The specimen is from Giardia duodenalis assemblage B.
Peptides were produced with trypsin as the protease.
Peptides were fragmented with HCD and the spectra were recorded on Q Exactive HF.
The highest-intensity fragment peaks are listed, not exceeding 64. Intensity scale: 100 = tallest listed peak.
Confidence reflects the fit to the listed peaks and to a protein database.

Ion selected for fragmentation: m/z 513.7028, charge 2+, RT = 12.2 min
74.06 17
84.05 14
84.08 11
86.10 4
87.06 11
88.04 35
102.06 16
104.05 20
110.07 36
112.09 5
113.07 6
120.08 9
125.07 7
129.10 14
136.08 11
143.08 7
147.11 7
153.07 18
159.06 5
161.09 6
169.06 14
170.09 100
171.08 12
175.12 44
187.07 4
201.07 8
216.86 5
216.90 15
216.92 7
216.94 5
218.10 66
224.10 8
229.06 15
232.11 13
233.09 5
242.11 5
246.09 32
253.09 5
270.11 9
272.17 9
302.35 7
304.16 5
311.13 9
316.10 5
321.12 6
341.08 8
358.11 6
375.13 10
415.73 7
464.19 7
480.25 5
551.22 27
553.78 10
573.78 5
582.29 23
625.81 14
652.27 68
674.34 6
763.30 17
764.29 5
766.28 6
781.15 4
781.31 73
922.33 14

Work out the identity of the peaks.
y1 175.12
y2 304.16
y3 464.19
y4 551.22
y5 652.27
y6 781.31
b2 246.09
b3 375.13
y6-H2O 763.30
y6-NH3 764.29
b2-NH3 229.06
b3-NH3 358.11
a1 87.06
a2 218.10
imm. T 74.06
imm. E-H2O 84.05
imm. E 102.06
imm. M 104.05
imm. R-NH3 112.09

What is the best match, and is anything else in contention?
NMETSC[+57.0215]ER
ID confidence: 0.99
Runners-up: none close

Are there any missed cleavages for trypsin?
No site was missed.